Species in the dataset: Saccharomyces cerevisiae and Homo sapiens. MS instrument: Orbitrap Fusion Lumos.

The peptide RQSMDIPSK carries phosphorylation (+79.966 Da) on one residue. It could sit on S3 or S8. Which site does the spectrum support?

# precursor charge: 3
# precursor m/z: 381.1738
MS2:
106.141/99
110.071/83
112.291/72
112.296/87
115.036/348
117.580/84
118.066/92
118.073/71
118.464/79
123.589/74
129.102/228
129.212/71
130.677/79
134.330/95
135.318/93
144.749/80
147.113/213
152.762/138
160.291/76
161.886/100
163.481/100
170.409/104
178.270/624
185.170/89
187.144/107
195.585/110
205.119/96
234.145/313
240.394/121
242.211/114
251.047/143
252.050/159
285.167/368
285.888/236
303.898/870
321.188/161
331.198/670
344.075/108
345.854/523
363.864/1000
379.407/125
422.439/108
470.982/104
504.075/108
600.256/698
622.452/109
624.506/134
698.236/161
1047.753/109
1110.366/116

The peptide is RQS(+79.97)MDIPSK; the site is S3. Looking at y(2) at 234.145, y(3) at 331.198 and b(5) at 698.236, the match is with S3, not with S8.

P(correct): 99%
Ions assigned:
  600.26 b(5)-H3PO4
  331.20 y(3)
  285.17 b(2)
  234.15 y(2)
  129.10 y(1)-H2O
  147.11 y(1)
  698.24 b(5)